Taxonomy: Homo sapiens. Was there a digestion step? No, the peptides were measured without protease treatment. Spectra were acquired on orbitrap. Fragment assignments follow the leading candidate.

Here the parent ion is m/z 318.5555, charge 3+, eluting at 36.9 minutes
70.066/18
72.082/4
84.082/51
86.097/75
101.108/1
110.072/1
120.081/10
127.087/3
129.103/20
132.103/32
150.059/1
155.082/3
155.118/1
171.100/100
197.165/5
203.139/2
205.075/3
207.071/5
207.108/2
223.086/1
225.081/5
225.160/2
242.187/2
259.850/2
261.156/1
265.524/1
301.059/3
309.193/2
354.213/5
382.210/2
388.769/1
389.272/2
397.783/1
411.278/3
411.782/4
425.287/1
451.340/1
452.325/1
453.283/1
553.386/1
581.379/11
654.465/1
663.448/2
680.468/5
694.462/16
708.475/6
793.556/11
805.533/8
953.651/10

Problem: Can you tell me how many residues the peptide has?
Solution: Number of residues: 9.

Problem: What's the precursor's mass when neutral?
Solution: In daltons, 952.645, from (m/z − 1.00728) × 3.

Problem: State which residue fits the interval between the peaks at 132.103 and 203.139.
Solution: The gap is 71.036, which matches alanine (A), residue mass 71.037.

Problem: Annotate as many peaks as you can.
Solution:
132.103	y1 +L
203.139	y2 +A
242.187	b2 +KL
654.465	b6
411.782	b8++ +PA
225.160	b2-NH3
451.340	b4-H2O
452.325	b4-NH3
805.533	b8-NH3
101.108	a1
953.651	prec
354.213	KGPA internal
70.066	imm(P)
72.082	imm(V)
84.082	imm(K-NH3)
86.097	imm(L/I)

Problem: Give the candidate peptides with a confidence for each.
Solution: KLKVKGPAL [99%]

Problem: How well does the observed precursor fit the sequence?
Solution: By calculation the m/z is 318.5551, which means an error of +1.4 ppm.

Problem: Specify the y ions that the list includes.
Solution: y1 and y2.